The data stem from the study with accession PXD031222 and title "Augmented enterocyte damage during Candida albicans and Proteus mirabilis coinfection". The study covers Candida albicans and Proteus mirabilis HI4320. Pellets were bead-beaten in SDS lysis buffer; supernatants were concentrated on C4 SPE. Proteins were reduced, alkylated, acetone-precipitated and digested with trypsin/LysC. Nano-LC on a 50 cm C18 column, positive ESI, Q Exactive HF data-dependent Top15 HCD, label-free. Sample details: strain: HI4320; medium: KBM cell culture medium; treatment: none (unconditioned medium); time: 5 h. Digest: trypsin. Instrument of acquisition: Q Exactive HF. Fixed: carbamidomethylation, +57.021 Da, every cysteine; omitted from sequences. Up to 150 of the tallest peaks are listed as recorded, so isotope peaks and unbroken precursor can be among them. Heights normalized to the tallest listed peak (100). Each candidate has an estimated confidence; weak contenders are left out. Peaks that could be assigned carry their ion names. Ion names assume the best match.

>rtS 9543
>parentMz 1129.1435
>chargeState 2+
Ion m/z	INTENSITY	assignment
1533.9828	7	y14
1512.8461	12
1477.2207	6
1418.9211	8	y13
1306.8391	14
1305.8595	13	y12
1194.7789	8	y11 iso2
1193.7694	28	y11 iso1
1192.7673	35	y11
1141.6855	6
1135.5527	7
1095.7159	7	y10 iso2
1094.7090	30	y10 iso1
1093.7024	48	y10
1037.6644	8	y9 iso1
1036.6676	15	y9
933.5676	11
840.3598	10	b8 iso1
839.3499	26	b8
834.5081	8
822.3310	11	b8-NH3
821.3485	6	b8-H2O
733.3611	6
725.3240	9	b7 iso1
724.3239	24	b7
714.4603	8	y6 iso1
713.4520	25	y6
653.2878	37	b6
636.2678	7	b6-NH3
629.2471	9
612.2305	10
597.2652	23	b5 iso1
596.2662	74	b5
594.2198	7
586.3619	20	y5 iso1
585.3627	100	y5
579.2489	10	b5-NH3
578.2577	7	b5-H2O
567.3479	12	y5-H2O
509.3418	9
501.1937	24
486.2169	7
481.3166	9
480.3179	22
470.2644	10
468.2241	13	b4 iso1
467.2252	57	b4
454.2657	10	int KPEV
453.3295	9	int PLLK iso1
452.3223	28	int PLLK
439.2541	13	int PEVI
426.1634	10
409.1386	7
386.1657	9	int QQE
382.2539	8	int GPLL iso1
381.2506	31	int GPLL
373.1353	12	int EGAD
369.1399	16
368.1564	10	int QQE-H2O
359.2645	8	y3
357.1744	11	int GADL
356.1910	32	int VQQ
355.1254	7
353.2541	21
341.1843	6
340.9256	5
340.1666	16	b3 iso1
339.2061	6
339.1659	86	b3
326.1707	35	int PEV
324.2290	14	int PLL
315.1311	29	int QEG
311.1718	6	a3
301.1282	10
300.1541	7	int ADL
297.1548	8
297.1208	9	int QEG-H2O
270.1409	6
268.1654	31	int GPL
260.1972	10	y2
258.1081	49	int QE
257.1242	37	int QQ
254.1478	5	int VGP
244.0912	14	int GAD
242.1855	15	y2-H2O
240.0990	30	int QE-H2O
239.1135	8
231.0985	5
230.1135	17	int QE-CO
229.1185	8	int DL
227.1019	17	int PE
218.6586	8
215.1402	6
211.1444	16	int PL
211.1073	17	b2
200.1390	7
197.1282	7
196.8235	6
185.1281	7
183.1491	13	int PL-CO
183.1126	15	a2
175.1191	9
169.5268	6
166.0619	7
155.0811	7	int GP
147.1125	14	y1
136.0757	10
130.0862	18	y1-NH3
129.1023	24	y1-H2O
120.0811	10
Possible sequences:
1. [Gln->pyro-Glu]-QVQQEGADLIVGPLLKPEVIK (99%)
Modifications: cyclisation to pyroglutamate on the N-terminus
Elemental formula: C103H173N25O31
Calculated mass: 2256.2729 Da
Error: -0.2 ppm
Intensity explained: 79%
Bond coverage: 16 of 20
Taxon: Proteus mirabilis
Neutral mass: 2256.272 Da
Residues whose order the peaks leave open: Q1-V2, P13-L15, P17-E18